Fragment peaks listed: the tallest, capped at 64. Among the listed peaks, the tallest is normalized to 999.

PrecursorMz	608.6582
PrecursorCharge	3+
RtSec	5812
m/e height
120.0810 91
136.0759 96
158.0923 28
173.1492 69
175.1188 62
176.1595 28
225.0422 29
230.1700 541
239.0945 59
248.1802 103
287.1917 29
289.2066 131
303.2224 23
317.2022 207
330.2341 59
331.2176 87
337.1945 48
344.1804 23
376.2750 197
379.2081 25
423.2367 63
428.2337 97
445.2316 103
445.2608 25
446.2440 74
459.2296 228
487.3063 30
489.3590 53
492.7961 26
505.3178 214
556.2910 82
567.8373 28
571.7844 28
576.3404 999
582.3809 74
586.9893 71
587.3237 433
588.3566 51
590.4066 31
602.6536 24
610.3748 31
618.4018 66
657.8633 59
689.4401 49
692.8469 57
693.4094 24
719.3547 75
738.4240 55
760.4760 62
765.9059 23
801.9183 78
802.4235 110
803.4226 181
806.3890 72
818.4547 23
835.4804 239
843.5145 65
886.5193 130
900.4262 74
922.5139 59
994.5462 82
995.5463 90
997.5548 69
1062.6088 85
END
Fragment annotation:
376.28  y1
505.32  y2
618.40  y3
689.44  y4
760.48  y5
317.20  b1
446.24  b2
337.19  b4++
802.42  b5
459.23  b6++
487.31  y2-H2O
843.51  y6-CH4SO
428.23  b2-H2O
900.43  b6-NH3
289.21  a1
587.32  p-CH4SO+++
602.65  p-H2O+++
230.17  tag ion
Matches: {"[TMT6plex]-SEAREDM[Oxidation]AALEK[TMT6plex]": "secure"}
Mods: a TMT 6/10/11-plex tag on the N-terminus, oxidation on M7 and a TMT 6/10/11-plex tag on K12 | Molecular formula: C70[13C]8H132N18[15N]2O27S | Mass error: +1.5 ppm | Intensity explained: 41% | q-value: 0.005 | Residues whose order the peaks leave open: A3-R4

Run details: Taxonomy: Homo sapiens. Sample conditions: material: lung tissue; clinical group: never-smoker lung adenocarcinoma without EGFR or ALK alteration; extract: tryptic peptides, high-pH reversed-phase fraction, global proteome; fraction: 13. Digestion: trypsin. The instrument in this experiment was Q Exactive; ions were fragmented by HCD.